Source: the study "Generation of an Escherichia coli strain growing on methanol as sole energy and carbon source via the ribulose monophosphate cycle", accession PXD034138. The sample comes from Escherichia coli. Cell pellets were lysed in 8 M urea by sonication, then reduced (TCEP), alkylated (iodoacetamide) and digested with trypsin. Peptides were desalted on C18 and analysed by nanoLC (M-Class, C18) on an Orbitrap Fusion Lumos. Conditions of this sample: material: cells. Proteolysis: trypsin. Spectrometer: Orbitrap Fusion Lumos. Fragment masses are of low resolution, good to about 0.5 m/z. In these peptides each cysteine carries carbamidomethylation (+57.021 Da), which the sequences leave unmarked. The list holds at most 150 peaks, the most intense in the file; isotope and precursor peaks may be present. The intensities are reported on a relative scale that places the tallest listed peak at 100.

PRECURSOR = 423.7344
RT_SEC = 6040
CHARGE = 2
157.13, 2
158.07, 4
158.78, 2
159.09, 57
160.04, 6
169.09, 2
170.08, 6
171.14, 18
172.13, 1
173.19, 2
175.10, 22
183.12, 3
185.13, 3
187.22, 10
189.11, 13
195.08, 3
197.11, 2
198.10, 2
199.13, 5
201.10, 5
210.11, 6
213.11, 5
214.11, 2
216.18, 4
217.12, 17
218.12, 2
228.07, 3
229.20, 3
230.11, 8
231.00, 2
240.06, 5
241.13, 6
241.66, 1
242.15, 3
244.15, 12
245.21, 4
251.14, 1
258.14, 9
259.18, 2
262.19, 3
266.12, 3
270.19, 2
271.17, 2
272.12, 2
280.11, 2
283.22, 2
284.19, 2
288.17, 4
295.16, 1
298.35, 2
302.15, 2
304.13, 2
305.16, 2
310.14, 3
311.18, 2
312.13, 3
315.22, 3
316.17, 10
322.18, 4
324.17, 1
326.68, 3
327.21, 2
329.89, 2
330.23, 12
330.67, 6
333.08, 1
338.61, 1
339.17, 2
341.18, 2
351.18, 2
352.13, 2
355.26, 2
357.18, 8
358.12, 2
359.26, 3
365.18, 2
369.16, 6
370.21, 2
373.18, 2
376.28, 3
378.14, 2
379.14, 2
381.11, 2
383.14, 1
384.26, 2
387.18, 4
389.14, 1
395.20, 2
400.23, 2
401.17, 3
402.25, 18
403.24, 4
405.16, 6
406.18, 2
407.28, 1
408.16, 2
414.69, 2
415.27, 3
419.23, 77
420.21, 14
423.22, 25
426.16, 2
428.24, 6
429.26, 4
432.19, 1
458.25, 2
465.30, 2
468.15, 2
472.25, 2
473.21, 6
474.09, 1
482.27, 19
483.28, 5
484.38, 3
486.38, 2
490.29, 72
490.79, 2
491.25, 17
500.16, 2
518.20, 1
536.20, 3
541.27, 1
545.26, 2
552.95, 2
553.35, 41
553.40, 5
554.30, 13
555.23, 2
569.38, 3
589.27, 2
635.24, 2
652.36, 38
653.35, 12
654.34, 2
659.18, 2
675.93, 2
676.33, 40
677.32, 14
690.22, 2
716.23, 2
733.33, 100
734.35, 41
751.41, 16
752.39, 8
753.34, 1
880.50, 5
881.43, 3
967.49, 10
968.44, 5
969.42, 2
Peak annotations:
175.10 → y1
322.18 → y2
419.23 → y3
490.29 → y4
676.33 → y5
733.33 → y6
171.14 → b2
357.18 → b3
428.24 → b4
157.13 → y1-H2O
158.07 → y1-NH3
305.16 → y2-NH3
401.17 → y3-H2O
402.25 → y3-NH3
473.21 → y4-NH3
159.09 → W immonium
358.12 → b3 M+1
403.24 → y3-NH3 M+1
420.21 → y3 M+1
474.09 → y4-NH3 M+1
677.32 → y5 M+1
734.35 → y6 M+1
Best candidate: LGWAPFR - near certain
Calculated monoisotopic mass: 845.4548 Da; Mass error: -0.7 ppm; Bonds covered: 6 of 6; Organism: Escherichia coli; Observed mass: 845.454 Da